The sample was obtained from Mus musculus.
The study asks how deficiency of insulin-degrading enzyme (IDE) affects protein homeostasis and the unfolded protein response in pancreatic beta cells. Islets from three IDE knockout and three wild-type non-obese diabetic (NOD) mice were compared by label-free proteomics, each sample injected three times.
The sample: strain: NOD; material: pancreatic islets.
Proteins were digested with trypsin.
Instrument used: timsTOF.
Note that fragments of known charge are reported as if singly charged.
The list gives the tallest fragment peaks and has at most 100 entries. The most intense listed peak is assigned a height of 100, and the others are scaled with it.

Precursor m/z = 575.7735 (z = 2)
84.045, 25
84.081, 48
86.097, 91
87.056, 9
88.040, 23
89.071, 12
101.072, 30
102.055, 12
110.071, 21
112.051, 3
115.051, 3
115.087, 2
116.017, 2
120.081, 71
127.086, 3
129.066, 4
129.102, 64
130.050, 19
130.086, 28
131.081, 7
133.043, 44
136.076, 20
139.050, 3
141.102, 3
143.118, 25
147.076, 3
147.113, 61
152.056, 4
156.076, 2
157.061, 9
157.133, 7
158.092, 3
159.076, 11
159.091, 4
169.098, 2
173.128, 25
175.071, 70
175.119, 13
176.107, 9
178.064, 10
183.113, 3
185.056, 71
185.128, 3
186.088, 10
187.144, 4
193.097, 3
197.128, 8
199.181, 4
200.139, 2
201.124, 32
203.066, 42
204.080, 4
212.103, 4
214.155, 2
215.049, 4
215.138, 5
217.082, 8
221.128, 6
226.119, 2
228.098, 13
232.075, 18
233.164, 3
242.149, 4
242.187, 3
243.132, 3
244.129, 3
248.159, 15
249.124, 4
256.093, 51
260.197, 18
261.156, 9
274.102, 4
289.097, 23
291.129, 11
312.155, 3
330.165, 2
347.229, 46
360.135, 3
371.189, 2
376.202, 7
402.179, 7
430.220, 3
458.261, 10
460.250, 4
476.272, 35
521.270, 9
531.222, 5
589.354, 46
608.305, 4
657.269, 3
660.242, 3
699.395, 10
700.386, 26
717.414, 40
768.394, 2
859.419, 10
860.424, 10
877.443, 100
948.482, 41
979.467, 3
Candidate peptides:
1) DSAC[+57.0215]QLESLK, 99%
PTMs: carbamidomethylation on C4
Theoretical neutral mass: 1149.5336 Da
Mass error: -1.0 ppm
Explained intensity: 74%
Bond coverage: 8 of 9
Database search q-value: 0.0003
Protein's organism: Mus musculus
Assigned peaks: 84.045 E-H2O immonium, 84.081 K-NH3 immonium, 86.097 L/I immonium, 88.040 a1, 101.072 Q immonium, 102.055 E immonium, 129.102 y1-H2O, 130.086 y1-NH3, 131.081 internal SA-CO, 133.043 C(cam) immonium, 147.113 y1, 159.076 internal SA, 173.128 internal SL-CO, 175.071 a2, 183.113 internal SL-H2O, 185.056 b2-H2O, 201.124 internal SL, 203.066 b2, 204.080 internal AC[+57.0215]-CO, 214.155 internal QL-CO, 215.138 internal LE-CO, 217.082 internal ES, 232.075 internal AC[+57.0215], 242.149 internal QL, 242.187 y2-H2O, 243.132 internal LE, 256.093 b3-H2O, 260.197 y2, 274.102 b3, 289.097 internal C[+57.0215]Q, 312.155 internal LES-H2O, 330.165 internal LES, 347.229 y3, 360.135 internal AC[+57.0215]Q, 371.189 internal QLE, 402.179 internal C[+57.0215]QL, 430.220 y7-H2O^2, 458.261 y4-H2O, 476.272 y4, 531.222 internal C[+57.0215]QLE, 589.354 y5, 657.269 b6-H2O, 700.386 y6-NH3, 717.414 y6, 860.424 y7-NH3, 877.443 y7, 948.482 y8